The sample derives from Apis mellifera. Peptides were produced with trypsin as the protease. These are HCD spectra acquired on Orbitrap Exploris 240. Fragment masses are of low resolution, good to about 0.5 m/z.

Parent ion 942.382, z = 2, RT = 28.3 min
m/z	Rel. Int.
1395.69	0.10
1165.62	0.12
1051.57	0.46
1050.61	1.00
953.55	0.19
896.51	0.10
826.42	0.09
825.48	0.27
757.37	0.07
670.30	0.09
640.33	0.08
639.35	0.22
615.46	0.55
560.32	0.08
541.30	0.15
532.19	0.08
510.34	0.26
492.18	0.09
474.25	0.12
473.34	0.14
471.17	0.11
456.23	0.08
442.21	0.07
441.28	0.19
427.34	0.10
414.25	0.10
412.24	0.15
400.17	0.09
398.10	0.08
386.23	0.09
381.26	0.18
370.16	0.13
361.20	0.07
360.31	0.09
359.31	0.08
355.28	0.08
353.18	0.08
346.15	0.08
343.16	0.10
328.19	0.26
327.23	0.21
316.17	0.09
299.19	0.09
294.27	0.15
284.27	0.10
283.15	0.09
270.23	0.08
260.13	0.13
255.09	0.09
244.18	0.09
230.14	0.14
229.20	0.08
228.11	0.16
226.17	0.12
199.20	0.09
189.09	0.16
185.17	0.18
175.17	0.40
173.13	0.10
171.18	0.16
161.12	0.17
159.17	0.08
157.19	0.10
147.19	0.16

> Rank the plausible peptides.
TSGDGADDDPGAWEESFK, 99%

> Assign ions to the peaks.
* 147.19 = y1
* 294.27 = y2
* 381.26 = y3
* 510.34 = y4
* 639.35 = y5
* 825.48 = y6
* 896.51 = y7
* 953.55 = y8
* 1050.61 = y9
* 1165.62 = y10
* 1395.69 = y12
* 189.09 = b2
* 361.20 = b4
* 171.18 = b2-H2O
* 228.11 = b3-H2O
* 343.16 = b4-H2O
* 400.17 = b5-H2O
* 471.17 = b6-H2O
* 161.12 = a2
* 159.17 = imm W
* 640.33 = y5 isotope
* 826.42 = y6 isotope
* 1051.57 = y9 isotope

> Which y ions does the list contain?
y1, y2, y3, y4, y5, y6, y7, y8, y9, y10 and y12.

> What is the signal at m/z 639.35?
m/z 639.35 is assigned as y5, that is, the last 5 residues (EESFK), charge 1+.

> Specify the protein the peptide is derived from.
Glucosidase II subunit alpha (551205, A0A7M7IXJ7), residues 202 to 219.

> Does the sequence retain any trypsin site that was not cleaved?
Zero.